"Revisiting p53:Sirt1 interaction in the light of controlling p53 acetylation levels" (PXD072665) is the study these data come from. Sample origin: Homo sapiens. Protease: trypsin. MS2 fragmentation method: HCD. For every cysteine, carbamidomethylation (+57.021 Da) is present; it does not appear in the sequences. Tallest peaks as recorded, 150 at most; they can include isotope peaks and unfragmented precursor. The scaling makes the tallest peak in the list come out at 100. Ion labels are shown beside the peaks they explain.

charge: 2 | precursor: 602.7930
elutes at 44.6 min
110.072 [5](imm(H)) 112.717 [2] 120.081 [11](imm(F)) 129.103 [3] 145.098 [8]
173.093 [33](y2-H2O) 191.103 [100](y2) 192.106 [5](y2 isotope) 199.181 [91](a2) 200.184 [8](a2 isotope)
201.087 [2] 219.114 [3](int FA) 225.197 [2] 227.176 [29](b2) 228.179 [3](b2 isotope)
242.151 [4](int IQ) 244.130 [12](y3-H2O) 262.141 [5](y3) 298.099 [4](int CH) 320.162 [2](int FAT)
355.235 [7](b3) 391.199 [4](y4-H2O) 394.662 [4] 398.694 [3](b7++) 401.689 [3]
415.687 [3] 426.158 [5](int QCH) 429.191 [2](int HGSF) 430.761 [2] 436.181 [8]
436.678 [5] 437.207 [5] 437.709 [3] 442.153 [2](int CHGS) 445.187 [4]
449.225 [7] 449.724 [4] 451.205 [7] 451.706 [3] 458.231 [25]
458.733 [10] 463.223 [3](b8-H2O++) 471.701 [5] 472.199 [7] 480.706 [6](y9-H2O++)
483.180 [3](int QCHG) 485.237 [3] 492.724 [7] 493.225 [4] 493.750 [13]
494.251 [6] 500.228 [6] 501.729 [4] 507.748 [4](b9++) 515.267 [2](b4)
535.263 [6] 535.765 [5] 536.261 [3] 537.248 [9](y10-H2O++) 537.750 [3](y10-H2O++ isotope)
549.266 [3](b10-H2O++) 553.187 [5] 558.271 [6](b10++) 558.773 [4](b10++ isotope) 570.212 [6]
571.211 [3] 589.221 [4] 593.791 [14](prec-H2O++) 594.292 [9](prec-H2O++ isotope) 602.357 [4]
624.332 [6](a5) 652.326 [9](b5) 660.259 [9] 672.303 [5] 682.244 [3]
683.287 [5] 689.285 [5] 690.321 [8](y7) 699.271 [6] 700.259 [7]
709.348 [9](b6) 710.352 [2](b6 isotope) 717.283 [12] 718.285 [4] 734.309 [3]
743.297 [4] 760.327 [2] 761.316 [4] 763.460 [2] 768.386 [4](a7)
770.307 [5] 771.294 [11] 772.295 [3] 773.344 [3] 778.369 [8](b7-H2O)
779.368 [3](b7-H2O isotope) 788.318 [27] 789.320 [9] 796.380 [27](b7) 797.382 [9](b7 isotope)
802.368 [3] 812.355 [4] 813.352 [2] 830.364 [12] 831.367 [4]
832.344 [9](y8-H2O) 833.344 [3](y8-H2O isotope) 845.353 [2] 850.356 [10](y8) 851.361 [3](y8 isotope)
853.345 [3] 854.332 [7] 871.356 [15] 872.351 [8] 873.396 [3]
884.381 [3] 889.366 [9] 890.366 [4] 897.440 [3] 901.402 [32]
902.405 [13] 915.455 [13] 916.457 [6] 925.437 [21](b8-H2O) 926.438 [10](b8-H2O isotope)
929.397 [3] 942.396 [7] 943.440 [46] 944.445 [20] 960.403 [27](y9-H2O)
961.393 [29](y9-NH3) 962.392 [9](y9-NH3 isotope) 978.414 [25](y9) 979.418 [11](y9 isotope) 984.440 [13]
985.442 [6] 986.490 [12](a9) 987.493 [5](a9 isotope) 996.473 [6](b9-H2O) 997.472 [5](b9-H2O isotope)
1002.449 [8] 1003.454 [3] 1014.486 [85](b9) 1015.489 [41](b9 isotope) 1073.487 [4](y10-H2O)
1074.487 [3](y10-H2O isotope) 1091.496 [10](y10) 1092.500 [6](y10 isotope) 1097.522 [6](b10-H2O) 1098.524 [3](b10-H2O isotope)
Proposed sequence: IIQCHGSFATA
Chance of being right: 99%
Theoretical neutral mass: 1203.5706 Da; Precursor error: +0.7 ppm; Share of listed intensity explained: 59%; Bonds covered: 10 of 10; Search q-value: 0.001; From protein: NAD-dependent protein deacetylase sirtuin-1 (SIRT1, Q96EB6); Residues: 359-369; Peptide ends: one end was not made by the enzyme; Order not shown by the fragments: none